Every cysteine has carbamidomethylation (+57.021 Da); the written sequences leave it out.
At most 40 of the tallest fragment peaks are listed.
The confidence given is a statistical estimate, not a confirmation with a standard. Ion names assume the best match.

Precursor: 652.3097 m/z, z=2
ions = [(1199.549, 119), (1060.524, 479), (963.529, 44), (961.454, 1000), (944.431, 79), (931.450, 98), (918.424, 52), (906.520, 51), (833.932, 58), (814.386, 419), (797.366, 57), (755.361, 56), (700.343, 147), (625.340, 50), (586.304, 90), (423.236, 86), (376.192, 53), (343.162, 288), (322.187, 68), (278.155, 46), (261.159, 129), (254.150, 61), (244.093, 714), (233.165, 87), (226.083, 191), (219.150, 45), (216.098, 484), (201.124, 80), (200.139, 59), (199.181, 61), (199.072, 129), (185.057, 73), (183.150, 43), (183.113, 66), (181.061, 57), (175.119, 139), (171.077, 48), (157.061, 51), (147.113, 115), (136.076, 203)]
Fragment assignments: 175.119 [y1], 322.187 [y2], 423.236 [y3], 586.304 [y4], 700.343 [y5], 814.386 [y6], 961.454 [y7], 1060.524 [y8], 244.093 [b2], 343.162 [b3], 797.366 [y6-NH3], 944.431 [y7-NH3], 226.083 [b2-H2O], 216.098 [a2], 136.076 [immonium Y]
Match: NEVFNNYTFR (confidence 99%)
Modified residues: none | Theoretical neutral mass: 1302.5993 Da | Share of listed intensity explained: 72% | Bonds covered: 8 of 9 | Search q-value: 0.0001

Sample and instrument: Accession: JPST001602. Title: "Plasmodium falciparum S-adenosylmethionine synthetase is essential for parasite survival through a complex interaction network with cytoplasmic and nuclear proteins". Conditions of this sample: organism: Plasmodium falciparum; strain: NF54; extract: streptavidin pull-down of biotinylated proteins; method: nanoLC-MS/MS Orbitrap Exploris 480 DDA positive mode. Enzymatic digestion was performed using trypsin. Ion dissociation was performed by HCD.